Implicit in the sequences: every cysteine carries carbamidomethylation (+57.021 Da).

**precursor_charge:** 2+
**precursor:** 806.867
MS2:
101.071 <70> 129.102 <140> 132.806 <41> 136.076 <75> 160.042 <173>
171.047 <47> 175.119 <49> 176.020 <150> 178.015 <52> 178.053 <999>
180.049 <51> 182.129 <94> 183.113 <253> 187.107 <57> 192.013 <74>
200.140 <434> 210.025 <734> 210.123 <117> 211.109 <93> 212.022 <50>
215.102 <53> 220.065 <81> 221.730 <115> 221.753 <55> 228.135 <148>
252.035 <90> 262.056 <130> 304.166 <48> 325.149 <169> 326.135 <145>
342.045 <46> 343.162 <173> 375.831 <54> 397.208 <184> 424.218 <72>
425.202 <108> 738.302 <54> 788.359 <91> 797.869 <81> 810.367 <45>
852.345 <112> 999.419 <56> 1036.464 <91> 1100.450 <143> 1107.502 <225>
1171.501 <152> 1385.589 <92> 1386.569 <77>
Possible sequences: {"QVDVATFNTEGM(ox)ER": 0.99}
PTMs: oxidation on M12 | Elemental formula: C66H105N19O26S | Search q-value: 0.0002 | Residues the ladder does not order: Q1-V2, T9-M12
Fragment annotation: 101.071 (a1); 175.119 (y1); 200.140 (a2); 210.123 (b2-H2O); 211.109 (b2-NH3); 228.135 (b2); 304.166 (y2); 325.149 (b3-H2O); 326.135 (b3-NH3); 343.162 (b3); 424.218 (b4-H2O); 425.202 (b4-NH3); 738.302 (y6); 797.869 (p-H2O(2+)); 852.345 (y7); 999.419 (y8); 1036.464 (y9-CH4SO); 1100.450 (y9); 1107.502 (y10-CH4SO); 1171.501 (y10); 1385.589 (y12)

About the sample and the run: Protease used: trypsin. The peptides were measured on Orbitrap Fusion. Charge deconvolution was applied to those fragments whose charge was readable.